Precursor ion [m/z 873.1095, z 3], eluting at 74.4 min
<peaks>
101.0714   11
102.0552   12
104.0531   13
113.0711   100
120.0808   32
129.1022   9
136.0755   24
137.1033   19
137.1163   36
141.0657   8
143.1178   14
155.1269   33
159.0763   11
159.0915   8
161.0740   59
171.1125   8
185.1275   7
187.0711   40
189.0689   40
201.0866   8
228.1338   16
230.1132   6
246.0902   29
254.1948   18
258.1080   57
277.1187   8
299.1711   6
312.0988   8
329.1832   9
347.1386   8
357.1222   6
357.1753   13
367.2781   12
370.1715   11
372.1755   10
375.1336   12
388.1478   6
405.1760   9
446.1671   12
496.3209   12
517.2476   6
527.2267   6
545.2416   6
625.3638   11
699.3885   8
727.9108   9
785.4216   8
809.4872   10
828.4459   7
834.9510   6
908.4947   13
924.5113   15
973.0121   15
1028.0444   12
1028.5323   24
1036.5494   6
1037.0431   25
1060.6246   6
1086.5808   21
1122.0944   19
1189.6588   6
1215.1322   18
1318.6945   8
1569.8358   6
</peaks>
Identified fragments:
- a2, 161.0740
- int QE, 258.1080
- int GE, 187.0711
- b2, 189.0689
- y1-H2O, 137.1163
- y1, 155.1269
- imm(F), 120.0808
- b3, 246.0902
- y17++, 1037.0431
- y17-NH3++, 1028.5323
- y18++, 1086.5808
- y19++, 1122.0944
- y21++, 1215.1322
- y2, 254.1948
- int VQ, 228.1338
- y16++, 973.0121
- y8, 924.5113
- int AV-CO, 143.1178
- imm(M), 104.0531
- y15++, 908.4947
- int VQE, 357.1753
- y3, 367.2781
- imm(E), 102.0552
- y4, 496.3209
- b5, 446.1671
- y17-H2O++, 1028.0444
- b4, 375.1336
- y5, 625.3638
- int GE-CO, 159.0763
- imm(Q), 101.0714
- y7, 809.4872
- int IEE, 372.1755
- int QEF, 405.1760
- y12++, 727.9108
- y11, 1318.6945
- int EA, 201.0866
- int EF, 277.1187
- int AV, 171.1125
- y13++, 785.4216
- a4, 347.1386
- int AI, 185.1275
- int QE-CO, 230.1132
- y14++, 834.9510
- y9, 1060.6246
- b4-H2O, 357.1222
- b6, 545.2416
- int AVQ, 299.1711
- y10, 1189.6588
- b6-H2O, 527.2267
- y13, 1569.8358
Leading candidate: GMGEAVQEFVDK(+8)EEK(+8)DAIEELVK(+8) (high, 99%)
Elemental formula: C94[13C]18H181N21[15N]6O41S
Error: +0.4 ppm
Cleavages seen: 20 of 22
Protein: Double-strand break repair protein MRE11 (MRE11, P49959)
Residues: 453-475
Organism: Homo sapiens
Neutral mass: 2616.307 Da

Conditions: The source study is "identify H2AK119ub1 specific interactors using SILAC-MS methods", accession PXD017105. Source species: Homo sapiens. The sample: strain: HEK293T; material: nuclear extract pull-down; extract: mononucleosome pull-down, in-gel digest; bait: H2AK119ub1 mononucleosome and unmodified H2A mononucleosome mixed. For digestion, trypsin was used. Data were collected with HCD fragmentation on Q Exactive.